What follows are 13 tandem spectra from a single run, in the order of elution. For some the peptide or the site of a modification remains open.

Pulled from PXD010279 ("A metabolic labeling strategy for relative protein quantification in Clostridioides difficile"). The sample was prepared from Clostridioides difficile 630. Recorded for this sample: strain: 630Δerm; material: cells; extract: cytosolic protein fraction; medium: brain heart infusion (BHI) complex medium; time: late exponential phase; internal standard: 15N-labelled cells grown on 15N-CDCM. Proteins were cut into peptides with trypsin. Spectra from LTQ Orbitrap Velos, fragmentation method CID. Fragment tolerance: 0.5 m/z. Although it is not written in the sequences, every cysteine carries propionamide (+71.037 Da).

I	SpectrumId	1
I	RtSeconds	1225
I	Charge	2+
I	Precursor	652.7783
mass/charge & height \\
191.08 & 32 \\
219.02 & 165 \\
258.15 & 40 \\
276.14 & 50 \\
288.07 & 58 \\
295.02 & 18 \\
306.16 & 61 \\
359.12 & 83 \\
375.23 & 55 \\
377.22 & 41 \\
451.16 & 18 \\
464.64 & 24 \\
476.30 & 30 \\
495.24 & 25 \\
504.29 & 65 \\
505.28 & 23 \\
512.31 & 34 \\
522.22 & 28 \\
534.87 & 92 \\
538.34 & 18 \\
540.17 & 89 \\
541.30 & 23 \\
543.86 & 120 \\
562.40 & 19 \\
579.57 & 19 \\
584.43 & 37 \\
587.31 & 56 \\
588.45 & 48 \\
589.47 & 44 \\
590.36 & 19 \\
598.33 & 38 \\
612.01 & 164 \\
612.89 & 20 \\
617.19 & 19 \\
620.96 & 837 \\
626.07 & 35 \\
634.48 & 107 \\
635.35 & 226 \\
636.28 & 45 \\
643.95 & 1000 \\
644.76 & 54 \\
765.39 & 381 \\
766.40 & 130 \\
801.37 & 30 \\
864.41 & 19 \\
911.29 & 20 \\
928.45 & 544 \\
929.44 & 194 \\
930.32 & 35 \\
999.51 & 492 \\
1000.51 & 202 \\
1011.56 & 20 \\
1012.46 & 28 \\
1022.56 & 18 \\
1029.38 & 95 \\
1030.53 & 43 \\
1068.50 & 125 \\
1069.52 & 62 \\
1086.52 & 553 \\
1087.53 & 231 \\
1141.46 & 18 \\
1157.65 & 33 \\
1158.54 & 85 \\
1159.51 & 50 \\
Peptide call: M[+15.9949]ASAYNM[+15.9949]EVEK
P(correct): 99%
Other contenders: none
Molecular formula: C53H85N13O21S2
Annotated peaks:
191.08,a2
219.02,b2
258.15,y2-H2O
276.14,y2
288.07,b3-H2O
306.16,b3
359.12,b4-H2O
375.23,y3
377.22,b4
504.29,y4
505.28,y4 13C
512.31,a5
522.22,b5-H2O
534.87,y9-H2O²⁺
540.17,b5
541.30,b5 13C
543.86,y9²⁺
643.95,p-H2O²⁺
765.39,y6
766.40,y6 13C
801.37,b7
928.45,y7
929.44,y7 13C
999.51,y8
1000.51,y8 13C
1012.46,b9-NH3
1029.38,b9
1030.53,b9 13C
1068.50,y9-H2O
1086.52,y9
1087.53,y9 13C
1141.46,b10-NH3
1157.65,y10
1158.54,b10
1159.51,b10 13C

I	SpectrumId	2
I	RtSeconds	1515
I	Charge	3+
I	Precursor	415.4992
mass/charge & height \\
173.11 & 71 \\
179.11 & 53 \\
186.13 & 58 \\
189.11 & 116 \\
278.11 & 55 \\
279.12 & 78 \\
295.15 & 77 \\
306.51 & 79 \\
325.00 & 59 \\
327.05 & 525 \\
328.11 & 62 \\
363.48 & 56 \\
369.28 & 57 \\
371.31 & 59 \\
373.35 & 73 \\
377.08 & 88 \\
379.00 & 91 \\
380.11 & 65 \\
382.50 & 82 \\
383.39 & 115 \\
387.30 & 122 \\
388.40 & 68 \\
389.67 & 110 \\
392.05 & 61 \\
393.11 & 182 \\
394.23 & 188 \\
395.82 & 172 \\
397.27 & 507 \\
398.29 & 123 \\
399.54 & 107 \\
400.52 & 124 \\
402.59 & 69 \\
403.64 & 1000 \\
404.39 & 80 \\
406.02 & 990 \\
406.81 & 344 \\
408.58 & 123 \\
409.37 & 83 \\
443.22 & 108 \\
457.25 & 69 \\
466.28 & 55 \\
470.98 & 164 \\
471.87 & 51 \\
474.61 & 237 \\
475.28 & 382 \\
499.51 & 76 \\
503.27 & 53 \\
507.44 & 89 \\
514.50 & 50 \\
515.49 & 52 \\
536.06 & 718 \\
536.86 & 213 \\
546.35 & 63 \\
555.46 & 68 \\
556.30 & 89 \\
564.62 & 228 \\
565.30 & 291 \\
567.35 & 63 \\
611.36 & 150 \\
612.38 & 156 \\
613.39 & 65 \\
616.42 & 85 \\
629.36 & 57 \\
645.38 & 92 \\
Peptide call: no confident match

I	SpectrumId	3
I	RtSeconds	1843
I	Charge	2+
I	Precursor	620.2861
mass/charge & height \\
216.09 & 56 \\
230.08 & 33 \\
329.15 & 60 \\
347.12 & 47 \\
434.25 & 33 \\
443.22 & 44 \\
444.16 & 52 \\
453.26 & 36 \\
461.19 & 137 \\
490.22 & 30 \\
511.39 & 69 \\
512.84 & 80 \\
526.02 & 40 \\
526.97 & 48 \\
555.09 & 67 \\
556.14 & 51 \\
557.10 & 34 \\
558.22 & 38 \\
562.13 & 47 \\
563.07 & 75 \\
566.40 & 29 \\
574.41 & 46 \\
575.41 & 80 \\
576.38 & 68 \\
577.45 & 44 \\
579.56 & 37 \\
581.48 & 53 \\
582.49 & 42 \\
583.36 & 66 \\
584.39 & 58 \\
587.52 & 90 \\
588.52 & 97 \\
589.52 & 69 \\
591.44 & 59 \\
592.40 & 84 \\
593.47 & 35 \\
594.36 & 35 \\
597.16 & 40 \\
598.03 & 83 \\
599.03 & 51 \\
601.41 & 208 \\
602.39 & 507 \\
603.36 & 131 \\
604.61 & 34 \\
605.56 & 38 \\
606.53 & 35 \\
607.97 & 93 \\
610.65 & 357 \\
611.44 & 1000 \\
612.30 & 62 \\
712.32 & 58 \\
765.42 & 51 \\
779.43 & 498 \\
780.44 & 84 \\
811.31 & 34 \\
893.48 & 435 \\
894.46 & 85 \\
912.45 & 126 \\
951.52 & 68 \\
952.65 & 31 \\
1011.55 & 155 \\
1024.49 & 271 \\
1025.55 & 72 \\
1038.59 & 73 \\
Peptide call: NTMNPTFEGTK
P(correct): 99%
Other contenders: none
Molecular formula: C52H82N14O19S
Annotated peaks:
216.09,b2
230.08,y2-H2O
329.15,b3-H2O
347.12,b3
434.25,y4
443.22,b4-H2O
444.16,b4-NH3
461.19,b4
558.22,b5
611.44,p-H2O²⁺
779.43,y7
780.44,y7 13C
893.48,y8
894.46,y8 13C
1024.49,y9
1025.55,y9 13C

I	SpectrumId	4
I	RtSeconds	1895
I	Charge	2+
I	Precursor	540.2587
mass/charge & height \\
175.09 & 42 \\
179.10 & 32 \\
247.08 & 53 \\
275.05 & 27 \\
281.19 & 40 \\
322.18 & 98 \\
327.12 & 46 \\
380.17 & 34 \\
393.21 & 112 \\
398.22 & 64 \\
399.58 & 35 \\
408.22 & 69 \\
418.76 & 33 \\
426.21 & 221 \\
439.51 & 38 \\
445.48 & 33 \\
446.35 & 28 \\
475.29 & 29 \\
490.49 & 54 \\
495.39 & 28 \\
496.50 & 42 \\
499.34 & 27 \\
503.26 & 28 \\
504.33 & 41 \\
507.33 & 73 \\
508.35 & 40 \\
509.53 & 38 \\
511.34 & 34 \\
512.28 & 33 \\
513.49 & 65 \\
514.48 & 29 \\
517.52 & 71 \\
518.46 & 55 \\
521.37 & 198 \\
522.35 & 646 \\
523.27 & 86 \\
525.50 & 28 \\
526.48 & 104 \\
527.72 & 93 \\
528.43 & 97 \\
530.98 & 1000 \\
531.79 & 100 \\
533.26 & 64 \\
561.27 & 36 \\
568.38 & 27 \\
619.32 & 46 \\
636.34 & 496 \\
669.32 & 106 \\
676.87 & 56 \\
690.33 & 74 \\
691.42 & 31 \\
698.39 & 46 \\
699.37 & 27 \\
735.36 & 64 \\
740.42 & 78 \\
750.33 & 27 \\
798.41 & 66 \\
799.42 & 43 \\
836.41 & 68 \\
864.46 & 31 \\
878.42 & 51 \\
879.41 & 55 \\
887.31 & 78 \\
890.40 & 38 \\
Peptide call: ENTVNEAFR
P(correct): 99%
Other contenders: none
Molecular formula: C45H70N14O17
Annotated peaks:
175.09,y1
322.18,y2
327.12,b3-H2O
393.21,y3
426.21,b4-H2O
504.33,y4-H2O
522.35,y4
523.27,y4 13C
530.98,p-H2O²⁺
619.32,y5-NH3
636.34,y5
669.32,b6-H2O
735.36,y6
836.41,y7
887.31,b8-H2O

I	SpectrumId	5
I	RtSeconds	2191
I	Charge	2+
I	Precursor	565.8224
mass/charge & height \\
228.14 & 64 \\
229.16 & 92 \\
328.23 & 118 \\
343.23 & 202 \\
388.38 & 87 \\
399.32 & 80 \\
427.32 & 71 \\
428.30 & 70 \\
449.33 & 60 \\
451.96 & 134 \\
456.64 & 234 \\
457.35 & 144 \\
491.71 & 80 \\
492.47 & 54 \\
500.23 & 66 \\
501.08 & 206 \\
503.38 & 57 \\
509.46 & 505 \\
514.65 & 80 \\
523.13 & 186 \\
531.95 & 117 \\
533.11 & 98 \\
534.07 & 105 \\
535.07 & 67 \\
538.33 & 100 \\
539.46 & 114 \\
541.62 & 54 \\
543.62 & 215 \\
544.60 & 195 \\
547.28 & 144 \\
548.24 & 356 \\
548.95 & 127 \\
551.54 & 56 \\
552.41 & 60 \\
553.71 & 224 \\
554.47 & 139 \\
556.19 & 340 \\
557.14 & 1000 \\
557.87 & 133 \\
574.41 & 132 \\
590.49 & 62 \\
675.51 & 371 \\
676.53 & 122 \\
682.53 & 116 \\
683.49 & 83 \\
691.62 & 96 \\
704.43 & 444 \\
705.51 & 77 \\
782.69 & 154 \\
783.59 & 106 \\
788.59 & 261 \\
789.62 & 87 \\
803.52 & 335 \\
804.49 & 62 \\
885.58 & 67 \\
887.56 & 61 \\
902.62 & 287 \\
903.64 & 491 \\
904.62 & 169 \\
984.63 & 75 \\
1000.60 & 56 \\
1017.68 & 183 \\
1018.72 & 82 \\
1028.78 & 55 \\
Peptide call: INDLTGELKK
P(correct): 90%
Other contenders: none
Molecular formula: C49H87N13O17
Annotated peaks:
228.14,b2
343.23,b3
388.38,y3
509.46,y9²⁺
539.46,b5-H2O
557.14,p-H2O²⁺
574.41,y5
675.51,y6
676.53,y6 13C
788.59,y7
789.62,y7 13C
885.58,y8-H2O
903.64,y8
904.62,y8 13C
984.63,b9
1000.60,y9-NH3
1017.68,y9
1018.72,y9 13C

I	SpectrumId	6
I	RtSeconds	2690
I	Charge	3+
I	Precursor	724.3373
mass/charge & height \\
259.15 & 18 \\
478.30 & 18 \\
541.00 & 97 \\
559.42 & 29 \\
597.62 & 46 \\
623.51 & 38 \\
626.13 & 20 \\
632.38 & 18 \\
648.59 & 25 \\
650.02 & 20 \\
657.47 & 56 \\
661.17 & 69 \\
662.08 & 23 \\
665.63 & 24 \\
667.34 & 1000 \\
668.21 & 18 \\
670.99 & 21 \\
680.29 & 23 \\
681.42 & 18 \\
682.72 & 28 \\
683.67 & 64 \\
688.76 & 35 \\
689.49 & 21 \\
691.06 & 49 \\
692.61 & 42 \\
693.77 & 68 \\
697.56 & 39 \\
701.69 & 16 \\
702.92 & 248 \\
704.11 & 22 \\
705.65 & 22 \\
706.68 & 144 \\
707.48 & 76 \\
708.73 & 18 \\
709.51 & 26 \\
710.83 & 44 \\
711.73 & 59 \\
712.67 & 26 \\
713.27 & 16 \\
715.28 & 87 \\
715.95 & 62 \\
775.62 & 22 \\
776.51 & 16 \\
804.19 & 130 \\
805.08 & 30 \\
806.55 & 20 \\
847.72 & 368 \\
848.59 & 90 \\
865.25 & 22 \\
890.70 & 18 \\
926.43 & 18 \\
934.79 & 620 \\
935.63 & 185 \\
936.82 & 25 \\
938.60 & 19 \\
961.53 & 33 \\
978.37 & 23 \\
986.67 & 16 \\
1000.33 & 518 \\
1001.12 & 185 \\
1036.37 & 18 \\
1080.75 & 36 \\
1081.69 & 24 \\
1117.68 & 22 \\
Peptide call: TAMCSGEGGILPEEKEASYK
P(correct): 99%
Other contenders: none
Molecular formula: C91H147N23O34S2
Annotated peaks:
541.00,y9²⁺
667.34,y18³⁺
710.83,y13²⁺
715.28,b14-H2O²⁺ or b14-NH3²⁺
775.62,y14²⁺
804.19,y15²⁺
847.72,y16²⁺
865.25,b9
934.79,y17²⁺
978.37,b10
1000.33,y18²⁺

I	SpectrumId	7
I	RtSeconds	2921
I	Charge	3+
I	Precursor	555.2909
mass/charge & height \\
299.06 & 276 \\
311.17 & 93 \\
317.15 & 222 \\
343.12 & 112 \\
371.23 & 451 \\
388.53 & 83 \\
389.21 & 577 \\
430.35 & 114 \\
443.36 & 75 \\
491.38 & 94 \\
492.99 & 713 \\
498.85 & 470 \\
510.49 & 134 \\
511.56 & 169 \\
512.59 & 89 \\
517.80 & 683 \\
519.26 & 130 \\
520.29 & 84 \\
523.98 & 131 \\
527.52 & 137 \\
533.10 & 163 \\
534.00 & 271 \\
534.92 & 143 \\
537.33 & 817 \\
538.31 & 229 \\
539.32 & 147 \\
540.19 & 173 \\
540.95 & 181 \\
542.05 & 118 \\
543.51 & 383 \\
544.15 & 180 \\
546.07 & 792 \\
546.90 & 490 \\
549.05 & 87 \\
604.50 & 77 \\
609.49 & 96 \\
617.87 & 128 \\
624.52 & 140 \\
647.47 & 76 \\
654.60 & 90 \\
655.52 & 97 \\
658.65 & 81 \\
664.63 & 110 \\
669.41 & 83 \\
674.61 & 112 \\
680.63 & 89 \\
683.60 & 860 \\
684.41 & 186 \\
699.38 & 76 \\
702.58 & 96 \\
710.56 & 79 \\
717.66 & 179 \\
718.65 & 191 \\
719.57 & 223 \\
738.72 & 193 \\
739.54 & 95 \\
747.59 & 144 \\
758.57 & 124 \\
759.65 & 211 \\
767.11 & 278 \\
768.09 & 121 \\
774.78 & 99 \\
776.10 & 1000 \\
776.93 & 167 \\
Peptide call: IGQGTKPGMGGHLPGEK
P(correct): 99%
Other contenders: none
Molecular formula: C71H118N22O22S
Annotated peaks:
299.06,b3
430.35,y4
492.99,b11²⁺
498.85,y15³⁺
517.80,y16³⁺
540.19,y11²⁺
543.51,y5
604.50,y12²⁺
617.87,b13²⁺
683.60,y14²⁺
747.59,y15²⁺
759.65,b16²⁺
776.10,y16²⁺

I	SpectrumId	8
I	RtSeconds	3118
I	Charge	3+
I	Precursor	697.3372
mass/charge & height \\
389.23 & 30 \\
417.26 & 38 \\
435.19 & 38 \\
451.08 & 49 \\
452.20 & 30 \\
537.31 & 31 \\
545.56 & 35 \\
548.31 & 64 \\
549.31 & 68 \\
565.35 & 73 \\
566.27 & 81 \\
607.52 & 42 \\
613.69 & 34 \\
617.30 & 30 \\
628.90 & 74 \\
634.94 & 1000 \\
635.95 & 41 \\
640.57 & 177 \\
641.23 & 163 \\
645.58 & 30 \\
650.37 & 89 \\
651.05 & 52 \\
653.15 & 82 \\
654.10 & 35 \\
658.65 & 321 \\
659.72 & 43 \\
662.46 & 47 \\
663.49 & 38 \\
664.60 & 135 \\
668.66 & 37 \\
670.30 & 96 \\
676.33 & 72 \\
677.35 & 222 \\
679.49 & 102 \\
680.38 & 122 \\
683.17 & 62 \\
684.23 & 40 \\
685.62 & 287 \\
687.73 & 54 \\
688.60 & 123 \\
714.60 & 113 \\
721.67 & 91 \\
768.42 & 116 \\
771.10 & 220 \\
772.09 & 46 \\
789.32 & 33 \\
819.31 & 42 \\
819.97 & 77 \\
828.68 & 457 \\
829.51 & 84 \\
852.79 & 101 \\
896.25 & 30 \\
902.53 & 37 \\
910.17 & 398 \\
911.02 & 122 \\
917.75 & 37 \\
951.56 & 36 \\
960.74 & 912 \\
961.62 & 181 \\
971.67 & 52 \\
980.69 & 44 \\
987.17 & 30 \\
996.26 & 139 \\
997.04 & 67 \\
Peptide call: VATYDLKPEM[+15.9949]SAYELTDK
P(correct): 99%
Other contenders: none
Molecular formula: C92H144N20O33S
Annotated peaks:
417.26,b4-H2O
435.19,b4
537.31,y9²⁺
650.37,y11²⁺
664.60,y17³⁺
714.60,y12²⁺
768.42,y6
771.10,y13²⁺
828.68,y14²⁺
910.17,y15²⁺
960.74,y16²⁺
996.26,y17²⁺

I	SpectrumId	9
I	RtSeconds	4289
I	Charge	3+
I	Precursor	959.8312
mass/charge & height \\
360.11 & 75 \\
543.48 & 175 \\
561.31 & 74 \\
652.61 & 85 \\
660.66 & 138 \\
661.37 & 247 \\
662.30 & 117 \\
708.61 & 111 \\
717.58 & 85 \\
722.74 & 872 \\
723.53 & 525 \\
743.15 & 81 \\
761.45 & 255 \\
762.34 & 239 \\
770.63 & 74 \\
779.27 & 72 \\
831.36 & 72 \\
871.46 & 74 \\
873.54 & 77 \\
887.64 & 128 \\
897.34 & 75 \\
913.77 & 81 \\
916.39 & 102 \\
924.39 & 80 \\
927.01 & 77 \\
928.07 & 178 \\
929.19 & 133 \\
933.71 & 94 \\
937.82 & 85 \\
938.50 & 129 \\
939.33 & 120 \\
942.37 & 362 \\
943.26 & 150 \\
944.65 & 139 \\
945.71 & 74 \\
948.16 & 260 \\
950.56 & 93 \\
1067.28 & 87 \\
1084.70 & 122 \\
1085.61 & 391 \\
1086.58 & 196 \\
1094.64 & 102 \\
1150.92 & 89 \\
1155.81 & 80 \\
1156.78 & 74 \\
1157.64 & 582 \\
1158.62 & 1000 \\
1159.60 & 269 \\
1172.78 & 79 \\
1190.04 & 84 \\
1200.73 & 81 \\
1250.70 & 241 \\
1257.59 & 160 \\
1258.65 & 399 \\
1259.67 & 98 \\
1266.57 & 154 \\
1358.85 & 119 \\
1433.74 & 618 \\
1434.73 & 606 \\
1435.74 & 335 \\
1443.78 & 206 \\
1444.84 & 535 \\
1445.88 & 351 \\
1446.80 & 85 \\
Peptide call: none found

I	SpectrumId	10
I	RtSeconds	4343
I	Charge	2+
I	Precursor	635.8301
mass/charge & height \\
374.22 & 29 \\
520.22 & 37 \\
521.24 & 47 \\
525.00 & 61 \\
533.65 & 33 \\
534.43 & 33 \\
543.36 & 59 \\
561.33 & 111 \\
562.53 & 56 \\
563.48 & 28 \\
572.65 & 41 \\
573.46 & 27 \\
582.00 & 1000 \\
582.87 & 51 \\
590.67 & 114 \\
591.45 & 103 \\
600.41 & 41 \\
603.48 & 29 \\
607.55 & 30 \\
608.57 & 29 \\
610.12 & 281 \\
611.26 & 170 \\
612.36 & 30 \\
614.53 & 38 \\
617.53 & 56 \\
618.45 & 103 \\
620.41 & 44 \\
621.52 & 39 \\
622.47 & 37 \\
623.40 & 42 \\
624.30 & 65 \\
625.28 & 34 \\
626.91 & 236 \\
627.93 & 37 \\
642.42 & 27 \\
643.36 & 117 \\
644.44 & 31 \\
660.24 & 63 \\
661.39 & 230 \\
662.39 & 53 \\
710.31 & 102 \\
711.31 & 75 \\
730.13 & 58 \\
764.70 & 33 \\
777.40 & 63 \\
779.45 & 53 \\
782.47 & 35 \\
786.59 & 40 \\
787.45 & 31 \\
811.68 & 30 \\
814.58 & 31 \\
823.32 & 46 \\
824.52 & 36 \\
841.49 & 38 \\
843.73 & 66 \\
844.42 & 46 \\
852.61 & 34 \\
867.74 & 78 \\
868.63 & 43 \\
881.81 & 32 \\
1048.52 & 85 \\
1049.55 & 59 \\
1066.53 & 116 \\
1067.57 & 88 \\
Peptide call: not identified

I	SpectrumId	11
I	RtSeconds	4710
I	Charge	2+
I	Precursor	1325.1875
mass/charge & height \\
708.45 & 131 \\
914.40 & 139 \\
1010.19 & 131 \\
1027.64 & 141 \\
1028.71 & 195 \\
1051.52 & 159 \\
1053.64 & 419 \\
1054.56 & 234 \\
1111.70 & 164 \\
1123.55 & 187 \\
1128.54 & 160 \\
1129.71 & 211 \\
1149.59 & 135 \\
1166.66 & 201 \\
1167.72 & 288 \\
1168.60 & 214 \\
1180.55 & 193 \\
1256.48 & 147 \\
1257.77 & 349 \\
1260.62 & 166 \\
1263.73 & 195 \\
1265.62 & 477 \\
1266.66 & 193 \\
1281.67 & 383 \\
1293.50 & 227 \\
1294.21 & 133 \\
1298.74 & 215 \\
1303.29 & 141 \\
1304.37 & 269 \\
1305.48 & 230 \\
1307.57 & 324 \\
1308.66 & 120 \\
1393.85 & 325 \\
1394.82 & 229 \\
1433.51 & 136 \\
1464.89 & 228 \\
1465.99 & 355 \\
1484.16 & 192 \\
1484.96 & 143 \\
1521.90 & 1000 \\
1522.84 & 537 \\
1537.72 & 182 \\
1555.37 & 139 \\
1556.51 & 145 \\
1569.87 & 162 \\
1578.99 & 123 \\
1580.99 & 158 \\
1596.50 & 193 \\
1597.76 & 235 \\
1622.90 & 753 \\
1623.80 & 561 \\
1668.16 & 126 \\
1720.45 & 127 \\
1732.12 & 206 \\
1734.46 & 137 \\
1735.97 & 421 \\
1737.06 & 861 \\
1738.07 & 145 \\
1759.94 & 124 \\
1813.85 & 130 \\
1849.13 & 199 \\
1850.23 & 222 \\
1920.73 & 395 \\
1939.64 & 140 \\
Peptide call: EMLQDIAILTGAQVISEELGYDLK
P(correct): 90%
Other contenders: none
Molecular formula: C117H193N27O40S
Annotated peaks:
708.45,y6
1027.64,b9
1053.64,y9
1054.56,y9 13C
1111.70,b10-NH3
1149.59,y10-NH3
1166.66,y10
1167.72,b11-H2O
1168.60,b11-H2O 13C
1265.62,y11
1266.66,y11 13C
1393.85,y12
1394.82,y12 13C
1464.89,y13
1521.90,y14
1522.84,y14 13C
1578.99,b15-H2O
1622.90,y15
1623.80,y15 13C
1735.97,y16
1849.13,y17
1850.23,y17 13C

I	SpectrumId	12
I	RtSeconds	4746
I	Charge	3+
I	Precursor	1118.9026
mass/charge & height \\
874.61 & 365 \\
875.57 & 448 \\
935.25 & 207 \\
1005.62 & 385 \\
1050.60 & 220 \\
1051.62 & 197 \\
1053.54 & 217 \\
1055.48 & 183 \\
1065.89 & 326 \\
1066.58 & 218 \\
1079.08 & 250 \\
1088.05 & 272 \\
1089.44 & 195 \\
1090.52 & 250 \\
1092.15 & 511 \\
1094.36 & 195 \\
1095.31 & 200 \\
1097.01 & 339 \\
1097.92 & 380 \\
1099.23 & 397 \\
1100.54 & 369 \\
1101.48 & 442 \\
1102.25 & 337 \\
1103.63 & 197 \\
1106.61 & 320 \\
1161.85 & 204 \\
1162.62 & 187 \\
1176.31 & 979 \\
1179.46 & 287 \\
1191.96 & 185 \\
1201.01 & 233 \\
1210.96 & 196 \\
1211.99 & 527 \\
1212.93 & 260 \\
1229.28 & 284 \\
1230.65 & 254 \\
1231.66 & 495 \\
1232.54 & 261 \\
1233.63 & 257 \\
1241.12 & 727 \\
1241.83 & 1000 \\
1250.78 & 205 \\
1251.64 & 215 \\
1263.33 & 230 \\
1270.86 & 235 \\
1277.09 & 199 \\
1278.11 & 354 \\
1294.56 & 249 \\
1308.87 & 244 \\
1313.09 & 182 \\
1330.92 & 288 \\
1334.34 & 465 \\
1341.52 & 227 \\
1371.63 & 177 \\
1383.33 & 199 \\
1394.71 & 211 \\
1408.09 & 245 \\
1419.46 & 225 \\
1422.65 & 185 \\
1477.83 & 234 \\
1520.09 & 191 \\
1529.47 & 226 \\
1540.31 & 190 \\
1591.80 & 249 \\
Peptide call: none found

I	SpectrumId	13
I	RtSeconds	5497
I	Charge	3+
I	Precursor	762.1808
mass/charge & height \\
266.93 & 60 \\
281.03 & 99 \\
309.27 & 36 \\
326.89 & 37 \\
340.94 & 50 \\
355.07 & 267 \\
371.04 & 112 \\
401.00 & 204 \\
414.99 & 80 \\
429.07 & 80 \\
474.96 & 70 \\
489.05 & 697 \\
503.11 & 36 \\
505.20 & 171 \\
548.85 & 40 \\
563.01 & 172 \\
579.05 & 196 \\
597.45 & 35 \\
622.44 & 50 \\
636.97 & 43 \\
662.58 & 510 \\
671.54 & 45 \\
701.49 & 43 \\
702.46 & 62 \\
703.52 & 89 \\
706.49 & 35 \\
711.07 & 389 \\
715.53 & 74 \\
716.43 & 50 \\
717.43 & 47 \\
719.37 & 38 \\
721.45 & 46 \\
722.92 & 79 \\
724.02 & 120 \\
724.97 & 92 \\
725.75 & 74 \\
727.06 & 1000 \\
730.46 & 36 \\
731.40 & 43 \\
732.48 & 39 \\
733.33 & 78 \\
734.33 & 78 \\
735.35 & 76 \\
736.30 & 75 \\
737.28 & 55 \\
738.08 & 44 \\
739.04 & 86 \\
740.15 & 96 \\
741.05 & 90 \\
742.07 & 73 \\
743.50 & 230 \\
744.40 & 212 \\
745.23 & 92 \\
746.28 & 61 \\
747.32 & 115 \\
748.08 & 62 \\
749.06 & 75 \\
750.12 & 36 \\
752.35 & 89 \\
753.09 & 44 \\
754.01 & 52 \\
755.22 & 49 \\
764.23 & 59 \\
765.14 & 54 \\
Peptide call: no reliable match